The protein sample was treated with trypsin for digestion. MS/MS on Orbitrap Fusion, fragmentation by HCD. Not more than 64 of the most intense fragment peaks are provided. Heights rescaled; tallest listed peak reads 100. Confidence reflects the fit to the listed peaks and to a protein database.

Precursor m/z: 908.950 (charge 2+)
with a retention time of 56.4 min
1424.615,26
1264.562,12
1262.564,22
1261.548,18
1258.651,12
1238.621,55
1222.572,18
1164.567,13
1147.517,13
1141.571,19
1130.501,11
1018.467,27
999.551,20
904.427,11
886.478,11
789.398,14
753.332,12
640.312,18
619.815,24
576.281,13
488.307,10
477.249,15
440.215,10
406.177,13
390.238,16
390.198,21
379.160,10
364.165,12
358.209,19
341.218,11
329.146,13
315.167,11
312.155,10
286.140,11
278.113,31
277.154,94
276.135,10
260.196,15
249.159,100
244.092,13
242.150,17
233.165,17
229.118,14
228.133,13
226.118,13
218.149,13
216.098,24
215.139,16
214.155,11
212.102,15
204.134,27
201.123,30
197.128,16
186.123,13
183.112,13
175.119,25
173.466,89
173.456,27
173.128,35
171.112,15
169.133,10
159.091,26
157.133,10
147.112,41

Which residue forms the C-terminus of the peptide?
K, that is, lysine.

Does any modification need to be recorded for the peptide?
Affirmative: carbamidomethylation on C14.

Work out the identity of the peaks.
y1 +K: 147.112
y2 +G: 204.134
y3 +C(cam): 364.165
y4 +I: 477.249
y5 +Y: 640.312
y10: 1141.571
y11 +P: 1238.621
y11++: 619.815
b2 +SL: 201.123
y2-H2O: 186.123
b2-H2O: 183.112
a2: 173.128
int(YNT): 379.160
int(IYI): 390.238

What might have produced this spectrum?
SLYNTPPAYGIYIC(cam)GK [99%]

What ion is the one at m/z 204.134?
For m/z 204.134, the assignment is y2: the last 2 residues (GK), charge 1+.

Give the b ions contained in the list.
b2.

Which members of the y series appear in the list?
y1, y2, y3, y4, y5, y10 and y11.